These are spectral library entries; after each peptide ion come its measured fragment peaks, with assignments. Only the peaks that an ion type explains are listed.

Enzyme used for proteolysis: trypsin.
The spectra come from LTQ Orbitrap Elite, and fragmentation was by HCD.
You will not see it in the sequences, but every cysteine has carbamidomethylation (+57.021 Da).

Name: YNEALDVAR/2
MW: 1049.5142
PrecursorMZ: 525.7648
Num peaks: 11
136.0763 100 immonium Y
175.1199 21 y1
261.0849 14 b2-NH3
278.1156 21 b2
345.2294 18 y3
390.1336 16 b3-NH3
407.1596 16 b3
573.3382 40 y5
644.3776 37 y6
773.4224 44 y7
887.4593 28 y8
Est. probability: 0.99